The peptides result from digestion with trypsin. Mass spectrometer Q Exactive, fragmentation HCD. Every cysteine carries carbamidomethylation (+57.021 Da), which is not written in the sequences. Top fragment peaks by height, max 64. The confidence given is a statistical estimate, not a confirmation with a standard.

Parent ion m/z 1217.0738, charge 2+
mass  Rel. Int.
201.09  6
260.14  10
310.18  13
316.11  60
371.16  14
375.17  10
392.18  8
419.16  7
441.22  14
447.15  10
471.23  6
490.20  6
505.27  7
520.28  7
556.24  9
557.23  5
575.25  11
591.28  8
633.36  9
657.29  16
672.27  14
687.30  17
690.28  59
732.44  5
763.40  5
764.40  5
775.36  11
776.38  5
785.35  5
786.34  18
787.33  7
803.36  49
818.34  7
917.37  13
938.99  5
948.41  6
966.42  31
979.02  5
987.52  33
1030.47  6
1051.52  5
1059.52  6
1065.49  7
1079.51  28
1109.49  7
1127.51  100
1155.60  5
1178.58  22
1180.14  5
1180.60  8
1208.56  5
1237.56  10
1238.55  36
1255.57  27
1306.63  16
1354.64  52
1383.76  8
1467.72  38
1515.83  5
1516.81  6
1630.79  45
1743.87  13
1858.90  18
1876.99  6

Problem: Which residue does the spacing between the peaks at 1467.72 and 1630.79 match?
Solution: Taking the difference yields 163.07, in agreement with tyrosine (Y), residue mass 163.06.

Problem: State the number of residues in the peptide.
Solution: It contains 20 residues.

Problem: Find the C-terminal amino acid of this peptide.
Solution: K = lysine.

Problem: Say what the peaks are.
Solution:
310.18 → y_2
441.22 → y_3
556.24 → y_4
657.29 → y_5
786.34 → y_6
917.37 → y_7
1127.51 → y_9
1255.57 → y_10
1354.64 → y_11
1467.72 → y_12
1630.79 → y_13
1743.87 → y_14
1858.90 → y_15
1059.52 → y_17++
201.09 → b_2
316.11 → b_3
447.15 → b_4
575.25 → b_5
690.28 → b_6
803.36 → b_7
966.42 → b_8
1079.51 → b_9
1178.58 → b_10
1306.63 → b_11
1109.49 → y_9-H2O
1237.56 → y_10-H2O
1238.55 → y_10-NH3
557.23 → b_5-H2O
672.27 → b_6-H2O
785.35 → b_7-H2O
948.41 → b_8-H2O
419.16 → a_4
775.36 → a_7
1051.52 → a_9
1208.56 → prec-NH3++
260.14 → MK internal
375.17 → DMK internal
392.18 → DIY internal
471.23 → PLME internal
490.20 → DMKD internal
520.28 → KDIY internal
687.30 → PLMETD internal

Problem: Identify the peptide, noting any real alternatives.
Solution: AEDMKDIYIVQPLMETDMYK
Match confidence: 99%

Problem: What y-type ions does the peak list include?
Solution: y2, y3, y4, y5, y6, y7, y9, y10, y11, y12, y13, y14, y15 and y17.

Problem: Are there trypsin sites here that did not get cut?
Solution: No cut occurred after K5, so the count is 1.

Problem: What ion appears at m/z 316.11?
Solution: The signal at m/z 316.11 is annotated b_3: the first 3 residues (AED), charge 1+.

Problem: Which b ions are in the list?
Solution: b2, b3, b4, b5, b6, b7, b8, b9, b10 and b11.